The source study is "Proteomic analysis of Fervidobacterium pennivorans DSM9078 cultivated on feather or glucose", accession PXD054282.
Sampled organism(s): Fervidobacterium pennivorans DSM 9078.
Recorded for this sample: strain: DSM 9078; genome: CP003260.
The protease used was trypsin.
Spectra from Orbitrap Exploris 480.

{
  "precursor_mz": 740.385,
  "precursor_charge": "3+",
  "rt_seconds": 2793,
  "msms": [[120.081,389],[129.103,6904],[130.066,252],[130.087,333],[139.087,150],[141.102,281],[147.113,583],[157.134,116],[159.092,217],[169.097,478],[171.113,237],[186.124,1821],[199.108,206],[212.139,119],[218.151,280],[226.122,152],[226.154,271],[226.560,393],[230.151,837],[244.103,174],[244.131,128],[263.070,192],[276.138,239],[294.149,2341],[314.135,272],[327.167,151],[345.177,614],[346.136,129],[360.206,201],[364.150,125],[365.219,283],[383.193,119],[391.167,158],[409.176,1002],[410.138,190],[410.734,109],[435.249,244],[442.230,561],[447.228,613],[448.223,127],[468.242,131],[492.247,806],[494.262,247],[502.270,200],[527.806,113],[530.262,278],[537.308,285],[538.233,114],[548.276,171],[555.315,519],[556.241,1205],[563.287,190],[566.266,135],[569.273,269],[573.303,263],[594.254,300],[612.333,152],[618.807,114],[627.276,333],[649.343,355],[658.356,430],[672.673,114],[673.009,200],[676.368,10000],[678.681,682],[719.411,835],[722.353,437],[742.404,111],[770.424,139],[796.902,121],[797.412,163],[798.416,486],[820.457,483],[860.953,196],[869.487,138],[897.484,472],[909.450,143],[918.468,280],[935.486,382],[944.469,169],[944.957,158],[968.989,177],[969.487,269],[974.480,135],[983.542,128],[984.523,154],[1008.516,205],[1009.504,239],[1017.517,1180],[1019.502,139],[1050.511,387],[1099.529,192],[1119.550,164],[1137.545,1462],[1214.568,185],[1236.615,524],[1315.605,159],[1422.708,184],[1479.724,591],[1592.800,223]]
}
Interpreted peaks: imm F 120.08 | y1-18 129.10 | y1-17 130.09 | y1 147.11 | imm W 159.09 | b2-17 169.10 | b2 186.12 | y2 218.15 | internal PTD 314.14 | internal TDK-18 327.17 | internal TDK 345.18 | y6^2 360.21 | y3 365.22 | y7^2 410.73 | internal KPTD 442.23 | y8^2 468.24 | y4 494.26 | internal PKEF 502.27 | internal PTDKL 555.32 | y10^2 569.27 | internal PKEFA 573.30 | internal PTDKLG 612.33 | y11^2 618.81 | y18^3 678.68 | y6 719.41 | y14^2 796.90 | y7 820.46 | y15^2 860.95 | y16-18^2 909.45 | y16^2 918.47 | y8 935.49 | y17^2 968.99 | y17^2 M+1 969.49 | b9 983.54 | y18-18^2 1008.52 | y18^2 1017.52 | y9 1050.51 | y10 1137.55 | y11 1236.62 | y12 1422.71 | y13 1479.72 | y14 1592.80
ID: GKPTDKLGWVSDDTPKEFAK, near certain, 99%
Mods: none; Calculated monoisotopic mass: 2218.1270 Da; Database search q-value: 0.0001; Protein's organism: Fervidobacterium pennivorans